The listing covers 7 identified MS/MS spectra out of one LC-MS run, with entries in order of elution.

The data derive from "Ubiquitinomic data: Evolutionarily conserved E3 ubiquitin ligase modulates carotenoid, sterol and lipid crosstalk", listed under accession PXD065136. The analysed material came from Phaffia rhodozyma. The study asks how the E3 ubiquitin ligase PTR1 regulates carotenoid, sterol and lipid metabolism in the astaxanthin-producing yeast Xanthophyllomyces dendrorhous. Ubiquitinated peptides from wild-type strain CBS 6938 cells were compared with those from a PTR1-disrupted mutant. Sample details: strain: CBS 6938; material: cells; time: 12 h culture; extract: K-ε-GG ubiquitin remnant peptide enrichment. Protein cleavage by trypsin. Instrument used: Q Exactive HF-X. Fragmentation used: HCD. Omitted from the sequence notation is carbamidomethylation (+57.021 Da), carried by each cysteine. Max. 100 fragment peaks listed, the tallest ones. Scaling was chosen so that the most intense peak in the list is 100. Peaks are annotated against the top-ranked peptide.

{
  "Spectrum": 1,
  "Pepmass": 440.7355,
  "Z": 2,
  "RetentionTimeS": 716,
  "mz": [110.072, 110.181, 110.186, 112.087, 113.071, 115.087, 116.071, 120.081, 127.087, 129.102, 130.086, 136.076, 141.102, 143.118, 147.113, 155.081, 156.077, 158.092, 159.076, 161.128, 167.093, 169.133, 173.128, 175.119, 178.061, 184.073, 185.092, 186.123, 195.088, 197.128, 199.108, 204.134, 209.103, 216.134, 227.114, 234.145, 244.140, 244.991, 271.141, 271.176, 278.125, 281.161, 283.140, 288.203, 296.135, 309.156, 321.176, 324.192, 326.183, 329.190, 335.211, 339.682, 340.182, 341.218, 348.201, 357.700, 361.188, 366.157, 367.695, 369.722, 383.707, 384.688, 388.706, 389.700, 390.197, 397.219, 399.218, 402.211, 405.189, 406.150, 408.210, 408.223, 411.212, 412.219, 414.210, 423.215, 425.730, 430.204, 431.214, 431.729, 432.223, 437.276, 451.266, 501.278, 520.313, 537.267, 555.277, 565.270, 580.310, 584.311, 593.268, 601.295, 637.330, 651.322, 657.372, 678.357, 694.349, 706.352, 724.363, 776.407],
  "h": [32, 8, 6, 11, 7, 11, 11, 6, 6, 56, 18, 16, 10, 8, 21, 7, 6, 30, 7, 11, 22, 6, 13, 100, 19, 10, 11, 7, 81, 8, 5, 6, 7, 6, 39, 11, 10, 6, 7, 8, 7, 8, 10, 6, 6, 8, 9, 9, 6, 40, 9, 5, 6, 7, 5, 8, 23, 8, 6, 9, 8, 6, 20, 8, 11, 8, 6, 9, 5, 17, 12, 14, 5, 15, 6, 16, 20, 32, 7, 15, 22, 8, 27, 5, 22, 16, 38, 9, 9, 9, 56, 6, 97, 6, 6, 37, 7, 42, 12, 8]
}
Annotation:
* 175.119 = y1+
* 288.203 = y2+
* 451.266 = y3+
* 580.310 = y4+
* 637.330 = y5+
* 397.219 = y6++
* 244.140 = b2+
* 430.204 = b4+
* 593.268 = b5+
* 706.352 = b6+
* 158.092 = y1-NH3+
* 271.176 = y2-NH3+
* 776.407 = y6-NH3+
* 388.706 = y6-NH3++
* 227.114 = b2-NH3+
* 402.211 = a4+
* 565.270 = a5+
* 678.357 = a6+
* 431.729 = precursor-H2O++
* 432.223 = precursor-NH3++
* 112.087 = imm R-NH3
* 136.076 = imm Y
Best match: SRGEYLR - very strong

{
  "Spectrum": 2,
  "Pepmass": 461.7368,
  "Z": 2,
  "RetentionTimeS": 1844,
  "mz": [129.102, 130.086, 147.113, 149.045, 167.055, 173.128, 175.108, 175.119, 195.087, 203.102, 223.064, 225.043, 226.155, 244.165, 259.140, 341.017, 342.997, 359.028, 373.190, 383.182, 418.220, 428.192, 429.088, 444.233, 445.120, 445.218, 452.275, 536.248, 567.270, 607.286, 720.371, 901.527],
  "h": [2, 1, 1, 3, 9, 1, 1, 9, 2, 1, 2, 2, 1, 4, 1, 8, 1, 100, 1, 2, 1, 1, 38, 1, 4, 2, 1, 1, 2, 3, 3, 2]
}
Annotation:
* 175.119 = y1+
* 536.248 = y4+
* 607.286 = y5+
* 720.371 = y6+
* 203.102 = b2+
* 175.108 = a2+
Best match: TTLAETMR - strong

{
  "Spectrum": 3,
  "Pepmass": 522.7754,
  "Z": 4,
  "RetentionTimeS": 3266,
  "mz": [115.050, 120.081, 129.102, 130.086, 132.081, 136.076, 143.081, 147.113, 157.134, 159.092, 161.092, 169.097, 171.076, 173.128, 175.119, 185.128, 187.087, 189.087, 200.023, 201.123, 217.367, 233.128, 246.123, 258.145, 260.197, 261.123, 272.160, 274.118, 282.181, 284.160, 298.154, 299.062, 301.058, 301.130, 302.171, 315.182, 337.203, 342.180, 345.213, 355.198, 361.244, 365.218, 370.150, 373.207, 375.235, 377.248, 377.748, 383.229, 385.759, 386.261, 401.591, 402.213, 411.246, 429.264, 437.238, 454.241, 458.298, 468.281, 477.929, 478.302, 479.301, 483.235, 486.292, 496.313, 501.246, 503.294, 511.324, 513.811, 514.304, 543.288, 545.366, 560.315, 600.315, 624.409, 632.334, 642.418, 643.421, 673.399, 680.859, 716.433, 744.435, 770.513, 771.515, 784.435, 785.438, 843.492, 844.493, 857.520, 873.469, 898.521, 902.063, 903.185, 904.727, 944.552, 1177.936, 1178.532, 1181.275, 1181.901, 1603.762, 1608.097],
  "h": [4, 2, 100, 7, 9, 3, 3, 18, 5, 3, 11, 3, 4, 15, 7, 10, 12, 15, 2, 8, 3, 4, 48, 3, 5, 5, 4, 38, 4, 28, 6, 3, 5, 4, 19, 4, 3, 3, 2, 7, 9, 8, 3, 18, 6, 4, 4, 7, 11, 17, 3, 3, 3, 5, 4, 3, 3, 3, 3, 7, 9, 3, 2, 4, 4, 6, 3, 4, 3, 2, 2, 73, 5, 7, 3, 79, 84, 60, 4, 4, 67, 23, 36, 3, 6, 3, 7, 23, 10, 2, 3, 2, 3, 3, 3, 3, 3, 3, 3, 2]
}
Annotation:
* 175.119 = y1+
* 411.246 = y3+
* 873.469 = y7+
* 437.238 = y7++
* 632.334 = y10++
* 680.859 = y11++
* 454.241 = y11+++
* 301.130 = b2+
* 501.246 = b4+
* 600.315 = b5+
* 370.150 = b3-H2O+
* 483.235 = b4-H2O+
* 136.076 = imm Y
Best match: YHSIVQPYVQPHLDHVR - strong
Probable second peptide in the scan: TSLALGQSLR/2 at m/z 523.30, with b2+ 189.087, b3+ 302.171, b4+ 373.207, y3+ 375.235, b5+ 486.292, y4+ 503.294, y5+ 560.315, y6+ 673.399, y7+ 744.435, y8+ 857.520, y9+ 944.552

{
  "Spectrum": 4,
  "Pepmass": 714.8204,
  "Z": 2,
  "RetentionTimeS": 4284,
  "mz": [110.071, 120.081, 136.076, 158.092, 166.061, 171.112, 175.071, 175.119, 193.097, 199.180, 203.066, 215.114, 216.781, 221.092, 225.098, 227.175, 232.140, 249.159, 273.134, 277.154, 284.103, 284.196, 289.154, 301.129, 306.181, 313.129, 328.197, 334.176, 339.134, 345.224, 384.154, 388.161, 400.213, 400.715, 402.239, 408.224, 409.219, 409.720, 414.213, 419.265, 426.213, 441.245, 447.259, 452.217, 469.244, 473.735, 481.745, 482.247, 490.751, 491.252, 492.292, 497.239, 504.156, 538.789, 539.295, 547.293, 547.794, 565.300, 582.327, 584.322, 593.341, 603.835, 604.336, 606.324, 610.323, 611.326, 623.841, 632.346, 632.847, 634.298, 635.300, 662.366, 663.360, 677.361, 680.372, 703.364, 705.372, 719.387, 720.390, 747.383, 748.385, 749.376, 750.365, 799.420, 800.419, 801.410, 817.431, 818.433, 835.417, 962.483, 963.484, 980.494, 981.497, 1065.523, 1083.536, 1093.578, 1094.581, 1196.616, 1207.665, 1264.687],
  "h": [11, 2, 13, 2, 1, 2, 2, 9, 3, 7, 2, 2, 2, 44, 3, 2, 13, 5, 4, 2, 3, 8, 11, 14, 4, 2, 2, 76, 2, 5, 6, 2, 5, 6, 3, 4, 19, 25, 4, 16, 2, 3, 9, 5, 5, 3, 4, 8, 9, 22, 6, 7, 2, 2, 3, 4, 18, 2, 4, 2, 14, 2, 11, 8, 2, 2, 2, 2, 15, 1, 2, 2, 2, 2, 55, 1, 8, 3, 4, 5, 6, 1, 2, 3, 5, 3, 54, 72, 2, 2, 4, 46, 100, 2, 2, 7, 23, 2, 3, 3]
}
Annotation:
* 408.224 = y2+
* 606.324 = y4+
* 677.361 = y5+
* 203.066 = b2+
* 504.156 = b5+
* 175.071 = a2+
* 120.081 = imm F
Best match: DSDDAFTAPTK[GG]F - strong

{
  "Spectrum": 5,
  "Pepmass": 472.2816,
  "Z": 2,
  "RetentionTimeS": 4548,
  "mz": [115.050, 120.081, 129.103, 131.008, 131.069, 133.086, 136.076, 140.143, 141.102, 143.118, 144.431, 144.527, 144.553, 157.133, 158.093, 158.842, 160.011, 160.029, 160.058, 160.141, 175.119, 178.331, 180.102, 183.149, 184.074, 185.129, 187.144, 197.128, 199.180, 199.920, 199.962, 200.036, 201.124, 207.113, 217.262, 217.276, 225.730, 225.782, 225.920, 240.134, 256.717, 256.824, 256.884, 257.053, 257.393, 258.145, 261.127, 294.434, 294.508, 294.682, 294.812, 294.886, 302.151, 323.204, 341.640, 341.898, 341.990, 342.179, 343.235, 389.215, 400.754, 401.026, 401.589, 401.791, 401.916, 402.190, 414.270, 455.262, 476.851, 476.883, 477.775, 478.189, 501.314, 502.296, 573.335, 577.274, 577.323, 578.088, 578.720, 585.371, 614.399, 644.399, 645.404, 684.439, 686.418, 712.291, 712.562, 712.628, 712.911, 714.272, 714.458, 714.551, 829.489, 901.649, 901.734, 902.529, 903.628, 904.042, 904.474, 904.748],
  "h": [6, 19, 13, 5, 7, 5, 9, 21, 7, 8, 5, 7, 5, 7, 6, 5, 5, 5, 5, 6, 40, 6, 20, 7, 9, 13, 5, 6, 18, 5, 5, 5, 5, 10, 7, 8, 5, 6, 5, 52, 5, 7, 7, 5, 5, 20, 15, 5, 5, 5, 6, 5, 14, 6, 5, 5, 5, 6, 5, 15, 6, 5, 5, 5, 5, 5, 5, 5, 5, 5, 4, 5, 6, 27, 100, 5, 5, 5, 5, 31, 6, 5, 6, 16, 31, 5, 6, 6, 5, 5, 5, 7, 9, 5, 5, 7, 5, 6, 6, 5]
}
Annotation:
* 175.119 = y1+
* 389.215 = y3+
* 502.296 = y4+
* 573.335 = y5+
* 686.418 = y6+
* 258.145 = b3+
* 158.093 = y1-NH3+
* 240.134 = b3-H2O+
Best match: GSLIALVDR - very strong

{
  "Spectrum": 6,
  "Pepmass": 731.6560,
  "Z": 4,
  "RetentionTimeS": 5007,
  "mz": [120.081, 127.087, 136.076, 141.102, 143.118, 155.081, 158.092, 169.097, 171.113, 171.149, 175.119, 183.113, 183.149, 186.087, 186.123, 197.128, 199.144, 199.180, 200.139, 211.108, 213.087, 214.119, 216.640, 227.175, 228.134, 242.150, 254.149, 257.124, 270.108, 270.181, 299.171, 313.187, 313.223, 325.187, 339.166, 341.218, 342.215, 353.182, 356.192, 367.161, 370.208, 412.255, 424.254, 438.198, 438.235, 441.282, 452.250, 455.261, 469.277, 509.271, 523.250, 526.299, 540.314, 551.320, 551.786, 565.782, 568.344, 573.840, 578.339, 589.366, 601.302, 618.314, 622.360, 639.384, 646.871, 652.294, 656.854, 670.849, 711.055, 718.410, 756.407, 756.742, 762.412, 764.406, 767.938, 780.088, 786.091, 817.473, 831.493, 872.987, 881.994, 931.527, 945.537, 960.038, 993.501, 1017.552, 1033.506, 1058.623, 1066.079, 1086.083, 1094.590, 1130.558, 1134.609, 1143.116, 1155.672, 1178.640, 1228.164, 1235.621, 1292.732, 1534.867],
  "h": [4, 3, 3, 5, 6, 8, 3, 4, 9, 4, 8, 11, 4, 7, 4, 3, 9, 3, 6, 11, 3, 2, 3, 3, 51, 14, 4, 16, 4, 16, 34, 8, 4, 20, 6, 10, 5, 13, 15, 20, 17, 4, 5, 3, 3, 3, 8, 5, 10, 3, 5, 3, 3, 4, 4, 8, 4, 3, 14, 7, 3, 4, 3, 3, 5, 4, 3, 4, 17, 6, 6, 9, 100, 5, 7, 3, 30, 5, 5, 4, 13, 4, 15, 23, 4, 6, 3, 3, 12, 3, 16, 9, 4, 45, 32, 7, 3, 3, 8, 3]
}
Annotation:
* 175.119 = y1+
* 589.366 = y5+
* 718.410 = y6+
* 831.493 = y7+
* 945.537 = y8+
* 1058.623 = y9+
* 1155.672 = y10+
* 578.339 = y10++
* 1292.732 = y11+
* 646.871 = y11++
* 1534.867 = y12+
* 767.938 = y12++
* 817.473 = y13++
* 881.994 = y14++
* 931.527 = y15++
* 960.038 = y16++
* 1017.552 = y17++
* 1066.079 = y18++
* 711.055 = y18+++
* 1094.590 = y19++
* 1143.116 = y20++
* 762.412 = y20+++
* 1178.640 = y21++
* 786.091 = y21+++
* 1228.164 = y22++
* 228.134 = b2+
* 299.171 = b3+
* 370.208 = b4+
* 469.277 = b5+
* 568.344 = b6+
* 639.384 = b7+
* 158.092 = y1-NH3+
* 872.987 = y14-H2O++
* 1086.083 = y19-NH3++
* 1134.609 = y20-NH3++
* 211.108 = b2-NH3+
* 353.182 = b4-NH3+
* 452.250 = b5-NH3+
* 551.320 = b6-NH3+
* 622.360 = b7-NH3+
* 200.139 = a2+
* 342.215 = a4+
* 441.282 = a5+
* 127.087 = internal-PG-CO
* 141.102 = internal-AP-CO
* 143.118 = internal-AV-CO
* 155.081 = internal-PG
* 169.097 = internal-AP
* 171.113 = internal-AV
* 171.149 = internal-VV-CO
* 186.087 = internal-NA
* 199.144 = internal-VV
* 199.180 = internal-LL-CO
* 213.087 = internal-PD
* 227.175 = internal-LL
* 242.150 = internal-AAV
* 257.124 = internal-NAA
* 270.108 = internal-GPD
* 270.181 = internal-AVV
* 325.187 = internal-PIN
* 341.218 = internal-INL
* 356.192 = internal-NAAV
* 367.161 = internal-PGPD
* 523.250 = internal-PGPDGV
Best match: LNAAVVAPGPDGVEVK[GG]HPINLETSLLR - very strong

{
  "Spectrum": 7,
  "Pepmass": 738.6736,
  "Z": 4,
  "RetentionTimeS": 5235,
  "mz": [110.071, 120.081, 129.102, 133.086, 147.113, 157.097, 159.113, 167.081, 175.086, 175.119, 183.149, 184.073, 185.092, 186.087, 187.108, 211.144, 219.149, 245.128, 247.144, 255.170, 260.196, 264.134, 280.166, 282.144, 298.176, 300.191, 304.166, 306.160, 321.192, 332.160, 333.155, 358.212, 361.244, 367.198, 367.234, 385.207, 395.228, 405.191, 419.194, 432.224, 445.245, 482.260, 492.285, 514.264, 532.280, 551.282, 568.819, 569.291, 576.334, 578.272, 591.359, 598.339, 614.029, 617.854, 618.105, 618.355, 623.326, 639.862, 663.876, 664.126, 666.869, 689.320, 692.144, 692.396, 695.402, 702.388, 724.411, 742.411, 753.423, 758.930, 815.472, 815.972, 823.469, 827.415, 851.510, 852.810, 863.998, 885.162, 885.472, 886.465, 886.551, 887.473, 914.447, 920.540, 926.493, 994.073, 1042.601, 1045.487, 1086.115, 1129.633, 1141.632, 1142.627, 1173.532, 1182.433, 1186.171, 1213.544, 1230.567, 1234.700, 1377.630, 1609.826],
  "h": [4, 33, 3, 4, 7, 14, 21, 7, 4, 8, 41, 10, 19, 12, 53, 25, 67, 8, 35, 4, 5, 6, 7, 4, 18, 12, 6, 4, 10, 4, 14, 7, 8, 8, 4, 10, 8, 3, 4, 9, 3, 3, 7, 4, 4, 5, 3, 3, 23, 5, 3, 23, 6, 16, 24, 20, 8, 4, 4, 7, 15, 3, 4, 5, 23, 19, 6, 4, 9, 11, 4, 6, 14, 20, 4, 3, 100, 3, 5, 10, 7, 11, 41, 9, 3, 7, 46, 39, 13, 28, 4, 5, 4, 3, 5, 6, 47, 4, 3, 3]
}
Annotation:
* 175.119 = y1+
* 598.339 = y10++
* 666.869 = y11++
* 702.388 = y12++
* 758.930 = y13++
* 815.472 = y14++
* 863.998 = y15++
* 576.334 = y15+++
* 920.540 = y16++
* 614.029 = y16+++
* 994.073 = y17++
* 1042.601 = y18++
* 695.402 = y18+++
* 1086.115 = y19++
* 724.411 = y19+++
* 1129.633 = y20++
* 753.423 = y20+++
* 1186.171 = y21++
* 1234.700 = y22++
* 823.469 = y22+++
* 663.876 = y24++++
* 692.144 = y25++++
* 187.108 = b2+
* 300.191 = b3+
* 159.113 = a2+
* 264.134 = internal-PSP-H2O
* 280.166 = internal-LPS-H2O
* 282.144 = internal-PSP
* 298.176 = internal-LPS
* 332.160 = internal-SPF
* 358.212 = internal-PFL
* 385.207 = internal-SPIS
* 395.228 = internal-LPSP
* 419.194 = internal-SSPF
* 445.245 = internal-SPFL
* 482.260 = internal-PSPIS
* 569.291 = internal-PSPISS
* 110.071 = imm H
* 120.081 = imm F
* 664.126 = y24++++ isotope
* 692.396 = y25++++ isotope
* 815.972 = y14++ isotope
Best match: SVLPSPISSPFLPLIAHPVCQRPALVR - very strong
Probable second peptide in the scan: VFGQMSGFMMTLK/2 at m/z 738.86, with y1+ 147.113, b2+ 247.144, y2+ 260.196, b3+ 304.166, y3+ 361.244, b4+ 432.224, y4+ 492.285, y5+ 623.326, y7+ 827.415, y8+ 914.447, y9+ 1045.487, y11+ 1230.567, y12+ 1377.630